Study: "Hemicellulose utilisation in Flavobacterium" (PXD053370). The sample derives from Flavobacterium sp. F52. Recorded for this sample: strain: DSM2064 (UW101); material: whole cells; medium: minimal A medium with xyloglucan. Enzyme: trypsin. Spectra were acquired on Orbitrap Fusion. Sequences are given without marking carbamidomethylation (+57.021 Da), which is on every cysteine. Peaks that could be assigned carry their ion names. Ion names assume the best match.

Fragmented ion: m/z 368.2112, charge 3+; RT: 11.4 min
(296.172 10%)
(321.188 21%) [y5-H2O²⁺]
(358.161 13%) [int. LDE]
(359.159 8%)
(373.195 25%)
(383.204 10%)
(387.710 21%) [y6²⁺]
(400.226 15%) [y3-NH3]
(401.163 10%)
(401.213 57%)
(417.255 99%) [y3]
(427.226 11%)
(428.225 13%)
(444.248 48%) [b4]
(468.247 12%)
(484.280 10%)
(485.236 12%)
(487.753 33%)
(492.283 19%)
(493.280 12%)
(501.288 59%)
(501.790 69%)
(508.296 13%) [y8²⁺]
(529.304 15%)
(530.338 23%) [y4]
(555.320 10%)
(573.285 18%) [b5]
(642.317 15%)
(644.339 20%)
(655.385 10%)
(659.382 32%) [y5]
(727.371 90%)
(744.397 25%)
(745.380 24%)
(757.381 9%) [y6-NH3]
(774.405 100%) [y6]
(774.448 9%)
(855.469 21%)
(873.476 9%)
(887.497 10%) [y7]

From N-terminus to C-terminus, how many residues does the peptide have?
Peptide length = 9 residues.

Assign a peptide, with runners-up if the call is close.
SKLDEINKR
Chance of being right: 0.99

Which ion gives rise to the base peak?
m/z 774.405 is assigned as y6, that is, the last 6 residues (DEINKR), charge 1+.